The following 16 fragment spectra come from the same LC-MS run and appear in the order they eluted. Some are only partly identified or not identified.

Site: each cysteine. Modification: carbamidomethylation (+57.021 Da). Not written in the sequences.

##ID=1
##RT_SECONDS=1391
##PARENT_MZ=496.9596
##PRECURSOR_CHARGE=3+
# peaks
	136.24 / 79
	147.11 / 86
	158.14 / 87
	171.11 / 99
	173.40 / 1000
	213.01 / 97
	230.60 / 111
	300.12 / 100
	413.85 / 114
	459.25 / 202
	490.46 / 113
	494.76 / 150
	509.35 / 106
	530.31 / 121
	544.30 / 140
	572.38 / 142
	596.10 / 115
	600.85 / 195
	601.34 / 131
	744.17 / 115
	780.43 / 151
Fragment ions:
  147.11 y1+
  459.25 b9++
  494.76 b10++
  544.30 b11++
  572.38 y6+
  600.85 b12++
  780.43 b8+
First choice: Q(deam)GRPLGLGHAVLAAK (fairly confident)
Share of listed intensity explained: 31%; Protein match: UTP--glucose-1-phosphate uridylyltransferase (gtaB, A0A0D8FWZ8); Taxon: Ferrimicrobium acidiphilum; Measured neutral mass: 1487.857 Da; Order taken from the database: Q1-G8

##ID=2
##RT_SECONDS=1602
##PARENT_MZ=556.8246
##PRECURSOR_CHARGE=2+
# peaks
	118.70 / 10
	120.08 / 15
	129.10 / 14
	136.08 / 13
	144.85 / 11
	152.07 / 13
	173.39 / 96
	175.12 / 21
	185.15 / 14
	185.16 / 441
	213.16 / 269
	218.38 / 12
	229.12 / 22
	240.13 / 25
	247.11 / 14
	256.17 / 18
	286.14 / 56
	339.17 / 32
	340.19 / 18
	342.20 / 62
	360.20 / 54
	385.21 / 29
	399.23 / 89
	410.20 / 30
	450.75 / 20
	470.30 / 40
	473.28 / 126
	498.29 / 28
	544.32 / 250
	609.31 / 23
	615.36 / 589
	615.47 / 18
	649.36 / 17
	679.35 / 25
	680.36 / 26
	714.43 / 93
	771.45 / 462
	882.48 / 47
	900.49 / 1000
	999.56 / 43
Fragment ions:
  175.12 y1+
  185.16 a2+
  213.16 b2+
  229.12 int VQ(deam)
  256.17 int AAL
  286.14 int VQ(deam)G
  342.20 b3+
  360.20 y3+
  385.21 int VQ(deam)GV
  399.23 b4+
  450.75 y9++
  470.30 a5+
  473.28 y4+
  498.29 b5+
  544.32 y5+
  615.36 y6+
  714.43 y7+
  771.45 y8+
  900.49 y9+
  999.56 y10+
First choice: LVQ(deam)GVAALNAR (confident)
Share of listed intensity explained: 89%; Protein match: DUF6760 domain-containing protein (FEAC_09150, A0A0D8FVA6); Taxon: Ferrimicrobium acidiphilum; Measured neutral mass: 1111.635 Da; Order taken from the database: N9-A10

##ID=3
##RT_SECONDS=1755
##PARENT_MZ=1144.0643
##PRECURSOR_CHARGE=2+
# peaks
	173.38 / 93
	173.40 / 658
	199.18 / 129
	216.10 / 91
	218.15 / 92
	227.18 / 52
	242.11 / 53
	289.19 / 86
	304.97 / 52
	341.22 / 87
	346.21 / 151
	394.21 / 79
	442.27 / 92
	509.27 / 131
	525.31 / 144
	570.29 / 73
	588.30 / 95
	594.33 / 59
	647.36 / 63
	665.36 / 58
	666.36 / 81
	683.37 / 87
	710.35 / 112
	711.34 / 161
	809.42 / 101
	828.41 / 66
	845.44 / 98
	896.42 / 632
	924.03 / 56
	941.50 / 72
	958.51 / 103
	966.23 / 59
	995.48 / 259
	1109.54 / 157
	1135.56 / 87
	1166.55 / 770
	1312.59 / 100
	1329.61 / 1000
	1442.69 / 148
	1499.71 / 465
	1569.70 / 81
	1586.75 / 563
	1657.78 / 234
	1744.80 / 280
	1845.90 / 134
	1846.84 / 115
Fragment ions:
  199.18 a2+
  216.10 int NT
  218.15 y2+
  227.18 b2+
  289.19 y3+
  341.22 b3+
  346.21 y4+
  442.27 b4+
  509.27 y5+
  525.31 b5-H2O+
  683.37 b7-H2O+
  711.34 y7+
  828.41 b9-NH3+
  845.44 b9+
  896.42 y9+
  941.50 b10-NH3+
  958.51 b10+
  995.48 y10+
  1109.54 y11+
  1135.56 precursor-NH3++
  1166.55 y12+
  1312.59 y13-NH3+
  1329.61 y13+
  1442.69 y14+
  1499.71 y15+
  1569.70 y16-NH3+
  1586.75 y16+
  1657.78 y17+
  1744.80 y18+
First choice: IINTTSASGIYGNVGQSN(deam)YGAAK (leaning); alternatively IINTTSASGIYGNVGQ(deam)SNYGAAK (doubtful)
Too few site-determining ions to place the modification firmly.
Protein match: Putative short-chain type dehydrogenase/reductase (FEAC_14920, A0A0D8FTW6); Taxon: Ferrimicrobium acidiphilum; Measured neutral mass: 2286.114 Da

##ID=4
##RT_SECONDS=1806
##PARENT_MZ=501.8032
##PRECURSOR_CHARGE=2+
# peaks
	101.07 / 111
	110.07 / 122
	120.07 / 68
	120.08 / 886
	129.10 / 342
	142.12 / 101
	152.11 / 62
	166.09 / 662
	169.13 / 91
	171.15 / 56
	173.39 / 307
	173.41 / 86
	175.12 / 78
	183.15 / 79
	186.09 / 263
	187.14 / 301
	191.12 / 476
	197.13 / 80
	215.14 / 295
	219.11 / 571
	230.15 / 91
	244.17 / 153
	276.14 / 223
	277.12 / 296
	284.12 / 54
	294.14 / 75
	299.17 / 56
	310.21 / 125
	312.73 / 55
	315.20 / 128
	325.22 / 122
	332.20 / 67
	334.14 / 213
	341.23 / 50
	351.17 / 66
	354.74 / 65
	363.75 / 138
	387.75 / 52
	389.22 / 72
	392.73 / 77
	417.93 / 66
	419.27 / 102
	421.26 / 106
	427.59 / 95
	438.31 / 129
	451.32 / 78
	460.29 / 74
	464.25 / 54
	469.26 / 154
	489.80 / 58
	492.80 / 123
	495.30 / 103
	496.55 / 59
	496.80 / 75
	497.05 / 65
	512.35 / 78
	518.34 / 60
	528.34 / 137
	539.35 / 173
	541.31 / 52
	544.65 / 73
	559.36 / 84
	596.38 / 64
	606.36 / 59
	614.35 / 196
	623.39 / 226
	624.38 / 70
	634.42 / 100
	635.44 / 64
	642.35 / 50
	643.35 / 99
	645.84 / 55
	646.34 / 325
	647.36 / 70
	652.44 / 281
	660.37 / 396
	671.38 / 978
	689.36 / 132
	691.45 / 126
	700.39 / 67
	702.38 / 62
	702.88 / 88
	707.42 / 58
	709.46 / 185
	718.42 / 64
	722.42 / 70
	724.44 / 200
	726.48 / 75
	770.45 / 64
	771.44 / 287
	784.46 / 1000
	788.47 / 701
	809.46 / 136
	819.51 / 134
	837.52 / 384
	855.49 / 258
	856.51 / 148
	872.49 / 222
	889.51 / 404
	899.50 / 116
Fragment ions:
  101.07 immonium Q
  120.08 immonium F
  166.09 y1+
  187.14 a2+
  197.13 b2-H2O+
  215.14 b2+
  276.14 y2-H2O+
  277.12 y2-NH3+
  294.14 y2+
  299.17 int LGQ
  310.21 int PVL
  325.22 b3-H2O+
  334.14 y3-NH3+
  351.17 y3+
  419.27 b8++
  438.31 int KPVL
  464.25 y4+
  492.80 precursor-H2O++
  539.35 b5+
  634.42 b6-H2O+
  643.35 y6-NH3+
  652.44 b6+
  660.37 y6+
  691.45 b7-H2O+
  709.46 b7+
  771.44 y7-NH3+
  788.47 y7+
  819.51 b8-H2O+
  837.52 b8+
  872.49 y8-NH3+
  889.51 y8+
First choice: LTKPVLGQF (confident)
Share of listed intensity explained: 43%; Protein match: Large ribosomal subunit protein uL3 (rplC, A0A0D8FYR0); Taxon: Ferrimicrobium acidiphilum; Measured neutral mass: 1001.592 Da; Termini: one end was not made by the enzyme; Order taken from the database: P4-V5

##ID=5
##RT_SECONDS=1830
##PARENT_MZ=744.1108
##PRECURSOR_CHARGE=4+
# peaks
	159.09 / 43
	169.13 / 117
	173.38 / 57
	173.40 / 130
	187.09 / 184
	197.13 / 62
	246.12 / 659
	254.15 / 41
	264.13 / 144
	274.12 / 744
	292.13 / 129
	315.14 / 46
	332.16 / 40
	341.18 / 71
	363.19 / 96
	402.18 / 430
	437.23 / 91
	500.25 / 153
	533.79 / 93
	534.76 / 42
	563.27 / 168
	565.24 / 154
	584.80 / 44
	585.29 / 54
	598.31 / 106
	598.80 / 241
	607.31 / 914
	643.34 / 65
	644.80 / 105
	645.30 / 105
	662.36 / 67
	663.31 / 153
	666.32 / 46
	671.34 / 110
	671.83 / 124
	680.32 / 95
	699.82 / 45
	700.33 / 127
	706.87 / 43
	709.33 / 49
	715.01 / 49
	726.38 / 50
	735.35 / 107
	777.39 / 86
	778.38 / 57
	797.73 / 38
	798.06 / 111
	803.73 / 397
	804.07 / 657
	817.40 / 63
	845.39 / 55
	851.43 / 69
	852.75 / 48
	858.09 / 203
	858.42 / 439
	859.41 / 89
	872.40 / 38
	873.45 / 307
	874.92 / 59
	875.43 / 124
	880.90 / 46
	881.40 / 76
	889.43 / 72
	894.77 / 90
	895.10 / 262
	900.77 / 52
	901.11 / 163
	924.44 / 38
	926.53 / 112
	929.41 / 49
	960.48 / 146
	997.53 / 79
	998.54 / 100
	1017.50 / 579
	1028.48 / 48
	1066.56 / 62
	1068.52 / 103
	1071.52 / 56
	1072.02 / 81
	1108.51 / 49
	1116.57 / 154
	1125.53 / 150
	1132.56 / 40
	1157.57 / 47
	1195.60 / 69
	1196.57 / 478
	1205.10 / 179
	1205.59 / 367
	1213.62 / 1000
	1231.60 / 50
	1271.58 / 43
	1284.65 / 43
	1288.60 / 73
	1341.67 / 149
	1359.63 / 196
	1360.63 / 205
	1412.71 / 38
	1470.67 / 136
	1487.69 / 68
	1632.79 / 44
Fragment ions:
  159.09 immonium W
  169.13 int PV-CO
  197.13 int PV
  246.12 a2+
  254.15 int PVG
  264.13 int QY-CO
  274.12 b2+
  292.13 int QY
  315.14 int WQ
  332.16 y5++
  341.18 int PVGS
  363.19 y3+
  402.18 b3+
  437.23 y7++
  500.25 y4+
  565.24 b4+
  598.31 y11-H2O++
  598.80 y11-NH3++
  607.31 y11++
  645.30 y5-H2O+
  663.31 y5+
  671.34 y13++
  699.82 b13++
  706.87 y14++
  803.73 y24+++
  804.07 y24+++ isotope
  845.39 b16++
  858.09 y25+++
  858.42 y25+++ isotope
  872.40 b8-NH3+
  873.45 y7+
  880.90 b17++
  881.40 b17++ isotope
  900.77 y26+++
  901.11 y26+++ isotope
  960.48 y8+
  1017.50 y9+
  1071.52 y21++
  1072.02 y21++ isotope
  1116.57 y10+
  1195.60 y11-H2O+
  1205.10 y24++
  1205.59 y24++ isotope
  1213.62 y11+
  1284.65 y12+
  1341.67 y13+
  1412.71 y14+
  1632.79 y16+
First choice: SWQYPAVGHTVN(deam)GYAGAPVGSPIYHSKQ(deam) (leaning)
Measured neutral mass: 2972.414 Da

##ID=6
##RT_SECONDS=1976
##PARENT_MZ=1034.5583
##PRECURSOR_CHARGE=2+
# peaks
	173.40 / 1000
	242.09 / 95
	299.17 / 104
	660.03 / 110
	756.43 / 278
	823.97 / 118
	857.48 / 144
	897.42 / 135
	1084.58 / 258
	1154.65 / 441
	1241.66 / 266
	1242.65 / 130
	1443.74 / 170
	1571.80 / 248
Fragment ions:
  299.17 int GVAA
  756.43 y7+
  857.48 y8+
  1154.65 y11+
  1241.66 y12+
  1443.74 y14+
  1571.80 y16+
First choice: VGVAAVGAMASPSLTPGQ(deam)QVVK (tentative); alternatively VGVAAVGAMASPSLTPGQQ(deam)VVK (tentative)
Too few site-determining ions to place the modification firmly.
Protein match: Signal recognition particle protein (ffh, A0A0D8FVN2); Taxon: Ferrimicrobium acidiphilum; Measured neutral mass: 2067.102 Da

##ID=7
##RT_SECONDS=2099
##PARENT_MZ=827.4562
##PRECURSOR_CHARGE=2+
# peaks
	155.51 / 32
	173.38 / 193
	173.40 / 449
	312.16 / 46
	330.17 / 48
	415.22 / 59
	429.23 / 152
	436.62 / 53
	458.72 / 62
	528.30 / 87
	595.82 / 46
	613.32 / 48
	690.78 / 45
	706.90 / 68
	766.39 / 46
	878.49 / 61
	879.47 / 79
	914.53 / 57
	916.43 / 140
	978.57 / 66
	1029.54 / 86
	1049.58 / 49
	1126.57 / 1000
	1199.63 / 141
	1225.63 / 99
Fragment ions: nothing assigned
First choice: none found
Measured neutral mass: 1652.898 Da

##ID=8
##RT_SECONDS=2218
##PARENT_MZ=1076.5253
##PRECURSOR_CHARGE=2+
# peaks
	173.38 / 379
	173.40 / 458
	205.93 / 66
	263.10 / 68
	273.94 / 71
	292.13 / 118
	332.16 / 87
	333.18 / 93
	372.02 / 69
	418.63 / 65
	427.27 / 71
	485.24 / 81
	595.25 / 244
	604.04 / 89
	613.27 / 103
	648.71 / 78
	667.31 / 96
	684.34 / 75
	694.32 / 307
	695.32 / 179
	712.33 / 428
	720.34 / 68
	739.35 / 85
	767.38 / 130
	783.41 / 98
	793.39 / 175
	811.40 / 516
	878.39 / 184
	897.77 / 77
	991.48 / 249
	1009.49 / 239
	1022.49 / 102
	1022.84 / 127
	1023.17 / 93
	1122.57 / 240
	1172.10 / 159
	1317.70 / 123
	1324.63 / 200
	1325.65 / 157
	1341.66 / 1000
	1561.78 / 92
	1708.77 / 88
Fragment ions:
  292.13 int YQ
  332.16 b3-H2O+
  333.18 y3+
  684.34 a6+
  694.32 b6-H2O+
  712.33 b6+
  767.38 y7+
  793.39 b7-H2O+
  811.40 b7+
  991.48 b9-H2O+
  1009.49 b9+
  1324.63 y13-NH3+
  1341.66 y13+
First choice: VSYYQAVPTSTTSYGTIINS (fairly confident)
Share of listed intensity explained: 49%; Protein match: Leucine-specific-binding protein (livK, A0A0D8FQH3); Taxon: Ferrimicrobium acidiphilum; Measured neutral mass: 2151.036 Da; Termini: one end was not made by the enzyme; Order taken from the database: V1-A6, P8-T9, S10-S13, Y14-I17, I18-S20

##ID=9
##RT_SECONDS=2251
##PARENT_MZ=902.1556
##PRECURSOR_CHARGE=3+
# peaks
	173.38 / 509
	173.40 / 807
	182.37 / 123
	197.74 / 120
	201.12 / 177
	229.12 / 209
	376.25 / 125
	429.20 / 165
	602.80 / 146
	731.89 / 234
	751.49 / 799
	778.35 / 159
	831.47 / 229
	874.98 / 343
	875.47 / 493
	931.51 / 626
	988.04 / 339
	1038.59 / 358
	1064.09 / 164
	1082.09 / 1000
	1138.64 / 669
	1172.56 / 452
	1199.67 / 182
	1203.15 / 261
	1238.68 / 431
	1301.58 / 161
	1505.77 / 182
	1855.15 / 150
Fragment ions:
  201.12 a2+
  229.12 b2+
  376.25 y7++
  429.20 b4+
  751.49 y7+
  831.47 y15++
  874.98 y16++
  875.47 y16++ isotope
  931.51 y17++
  988.04 y18++
  1038.59 y19++
  1082.09 y20++
  1138.64 y21++
  1199.67 b11+
  1203.15 y22++
  1238.68 y23++
  1505.77 y14+
First choice: VEAELSTLLSRPAEAQ(deam)QEPPVGLIR (tentative); alternatively VEAELSTLLSRPAEAQQ(deam)EPPVGLIR (tentative)
Too few site-determining ions to place the modification firmly.
Protein match: Uncharacterized protein (FEAC_07270, A0A0D8FYP2); Taxon: Ferrimicrobium acidiphilum; Measured neutral mass: 2703.445 Da

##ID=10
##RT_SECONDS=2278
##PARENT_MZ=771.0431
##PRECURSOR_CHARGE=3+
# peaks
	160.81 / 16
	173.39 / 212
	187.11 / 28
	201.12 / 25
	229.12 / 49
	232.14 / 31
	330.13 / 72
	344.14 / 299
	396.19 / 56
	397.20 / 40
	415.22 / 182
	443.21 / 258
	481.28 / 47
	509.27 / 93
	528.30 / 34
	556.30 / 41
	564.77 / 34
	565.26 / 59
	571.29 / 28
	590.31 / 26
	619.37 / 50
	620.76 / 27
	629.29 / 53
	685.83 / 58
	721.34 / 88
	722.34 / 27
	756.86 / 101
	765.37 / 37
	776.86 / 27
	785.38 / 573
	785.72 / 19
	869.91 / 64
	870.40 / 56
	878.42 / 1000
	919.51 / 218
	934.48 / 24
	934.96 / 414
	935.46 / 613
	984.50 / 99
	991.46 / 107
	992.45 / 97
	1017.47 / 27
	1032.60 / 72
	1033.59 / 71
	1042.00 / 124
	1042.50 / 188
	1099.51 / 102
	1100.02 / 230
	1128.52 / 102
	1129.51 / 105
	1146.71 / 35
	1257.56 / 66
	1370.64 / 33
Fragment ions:
  201.12 a2+
  229.12 b2+
  232.14 y2+
  330.13 int DDV
  344.14 b3+
  415.22 a4+
  443.21 b4+
  528.30 a5+
  556.30 b5+
  564.77 y10++
  590.31 y5+
  620.76 y11-NH3++
  629.29 y11++
  685.83 y12++
  721.34 y13++
  756.86 y14++
  765.37 precursor-NH3+++
  776.86 y15-NH3++
  785.38 y15++
  869.91 y16-NH3++
  878.42 y16++
  934.96 y17++
  935.46 y17++ isotope
  984.50 y18++
  991.46 y9+
  1042.00 y19++
  1042.50 y19++ isotope
  1099.51 y20++
  1100.02 y20++ isotope
  1128.52 y10+
  1129.51 y10+ isotope
  1257.56 y11+
  1370.64 y12+
First choice: IDDVIWGAALQ(deam)HGEQSMNLGR (fairly confident); alternatively IDDVIWGAALQHGEQ(deam)SMNLGR (doubtful)
Too few site-determining ions to place the modification firmly.
Share of listed intensity explained: 80%; Protein match: Beta-ketoadipyl-CoA thiolase (pcaF2, A0A0D8FSY7); Taxon: Ferrimicrobium acidiphilum; Measured neutral mass: 2310.107 Da; Order taken from the database: G13-S16, M17-L19, G20-R21

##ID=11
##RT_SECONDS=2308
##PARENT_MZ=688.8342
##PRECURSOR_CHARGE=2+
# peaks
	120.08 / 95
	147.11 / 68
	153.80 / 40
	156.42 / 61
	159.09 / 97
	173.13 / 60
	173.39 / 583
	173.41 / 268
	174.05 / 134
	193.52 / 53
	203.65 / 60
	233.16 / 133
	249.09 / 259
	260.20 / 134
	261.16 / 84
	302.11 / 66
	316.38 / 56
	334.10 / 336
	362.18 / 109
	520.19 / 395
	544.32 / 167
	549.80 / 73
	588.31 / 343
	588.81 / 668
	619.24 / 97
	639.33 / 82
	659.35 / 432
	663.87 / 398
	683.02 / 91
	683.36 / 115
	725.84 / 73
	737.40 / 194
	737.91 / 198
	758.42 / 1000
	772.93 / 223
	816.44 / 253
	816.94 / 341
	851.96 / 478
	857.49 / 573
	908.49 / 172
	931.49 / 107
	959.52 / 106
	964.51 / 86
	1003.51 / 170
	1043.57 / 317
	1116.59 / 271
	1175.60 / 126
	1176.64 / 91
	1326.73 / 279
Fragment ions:
  159.09 immonium W
  334.10 b2+
  520.19 b3+
  544.32 y5+
  659.35 y6+
  758.42 y7+
  857.49 y8+
  1043.57 y9+
First choice: DW(diox)WVVDAQGLR (fairly confident)
Share of listed intensity explained: 31%; Protein match: Large ribosomal subunit protein uL13 (rplM, A0A0D8FX70); Taxon: Ferrimicrobium acidiphilum; Measured neutral mass: 1375.654 Da; Order taken from the database: D1-W2, A7-R11

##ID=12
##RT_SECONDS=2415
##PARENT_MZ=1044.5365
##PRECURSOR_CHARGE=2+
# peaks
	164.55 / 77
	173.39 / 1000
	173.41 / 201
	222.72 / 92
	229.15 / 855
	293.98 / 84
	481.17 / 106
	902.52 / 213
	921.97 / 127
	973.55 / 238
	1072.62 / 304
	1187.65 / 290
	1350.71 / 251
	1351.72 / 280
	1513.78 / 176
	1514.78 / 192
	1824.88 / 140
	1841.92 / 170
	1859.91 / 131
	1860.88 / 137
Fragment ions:
  229.15 y2+
  902.52 b9+
  973.55 b10+
  1072.62 b11+
  1187.65 b12+
  1350.71 b13+
  1351.72 b13+ isotope
  1513.78 b14+
  1514.78 b14+ isotope
  1841.92 b18-H2O+
  1859.91 b18+
First choice: AAPALVEHLAVDYYGSTTPL (fairly confident)
Share of listed intensity explained: 61%; Protein match: Ribosome-recycling factor (frr, A0A0D8FWE9); Taxon: Ferrimicrobium acidiphilum; Measured neutral mass: 2087.058 Da; Termini: one end was not made by the enzyme; Order taken from the database: A1-L9, G15-T18, P19-L20

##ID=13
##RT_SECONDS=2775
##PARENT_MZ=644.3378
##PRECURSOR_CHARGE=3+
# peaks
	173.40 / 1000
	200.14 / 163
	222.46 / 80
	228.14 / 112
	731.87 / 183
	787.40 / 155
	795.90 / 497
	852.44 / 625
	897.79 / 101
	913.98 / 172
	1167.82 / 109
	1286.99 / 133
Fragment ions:
  200.14 a2+
  228.14 b2+
  731.87 y12++
  787.40 y13-NH3++
  795.90 y13++
  852.44 y14++
First choice: NLLQELAQ(deam)LEGEFNRR (doubtful); alternatively NLLQELAQLEGEFN(deam)RR (doubtful)
Too few site-determining ions to place the modification firmly.
Measured neutral mass: 1929.992 Da

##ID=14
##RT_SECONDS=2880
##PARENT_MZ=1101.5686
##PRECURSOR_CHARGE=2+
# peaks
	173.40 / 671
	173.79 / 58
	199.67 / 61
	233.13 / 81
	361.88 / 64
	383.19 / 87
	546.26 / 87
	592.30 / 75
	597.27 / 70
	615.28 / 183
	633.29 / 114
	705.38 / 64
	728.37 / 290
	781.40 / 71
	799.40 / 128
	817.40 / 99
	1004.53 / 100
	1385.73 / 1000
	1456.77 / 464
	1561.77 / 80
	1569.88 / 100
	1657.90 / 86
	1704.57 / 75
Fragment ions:
  383.19 b4+
  546.26 b5+
  592.30 y5+
  615.28 b6-H2O+
  633.29 b6+
  705.38 y6+
  728.37 b7-H2O+
  799.40 b8-H2O+
  817.40 b8+
  1004.53 y9+
  1385.73 y13+
  1456.77 y14+
First choice: (fo)-LSGPYSLAPNAVAEVIDTQTK (doubtful)
Measured neutral mass: 2201.123 Da

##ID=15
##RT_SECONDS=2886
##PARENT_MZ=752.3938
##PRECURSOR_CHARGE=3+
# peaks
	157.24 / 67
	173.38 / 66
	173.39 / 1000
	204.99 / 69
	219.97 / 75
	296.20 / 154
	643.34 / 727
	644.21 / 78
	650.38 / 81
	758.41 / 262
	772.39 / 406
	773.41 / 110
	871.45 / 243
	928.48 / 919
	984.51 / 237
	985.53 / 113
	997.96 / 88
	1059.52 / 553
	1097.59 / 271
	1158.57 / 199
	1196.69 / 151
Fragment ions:
  296.20 b3-H2O+
  643.34 y5+
  758.41 b7+
  772.39 y6+
  871.45 y7+
  928.48 y8+
  984.51 b9+
  1059.52 y9+
  1097.59 b10+
  1158.57 y10+
First choice: VTILEMAPEIVMGVEPEIQ(deam)R (fairly confident)
Share of listed intensity explained: 68%; Protein match: Dihydrolipoyl dehydrogenase (pdhD1, A0A0D8FUU0); Taxon: Ferrimicrobium acidiphilum; Measured neutral mass: 2254.160 Da; Order taken from the database: V1-A7, P8-E9, P16-R20

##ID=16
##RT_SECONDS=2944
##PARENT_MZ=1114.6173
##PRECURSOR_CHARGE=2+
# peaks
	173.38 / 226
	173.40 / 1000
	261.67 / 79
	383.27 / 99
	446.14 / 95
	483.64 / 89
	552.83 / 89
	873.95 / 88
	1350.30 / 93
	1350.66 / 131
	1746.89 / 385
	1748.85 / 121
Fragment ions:
  383.27 b4+
  873.95 y16++
  1350.66 y13+
  1746.89 y16+
First choice: LAVVVPWISGAFLACPTSALR (tentative)
Measured neutral mass: 2227.220 Da

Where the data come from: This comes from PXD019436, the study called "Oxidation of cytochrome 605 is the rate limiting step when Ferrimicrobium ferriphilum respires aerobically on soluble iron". The material is from Ferrimicrobium acidiphilum DSM 19497. Conditions of this sample: run type: fraction series; strain: DSM 19497; material: cells; fraction: basic reverse phase fraction 11. The proteins were cleaved with trypsin. Mass spectrometer Orbitrap Fusion, fragmentation HCD.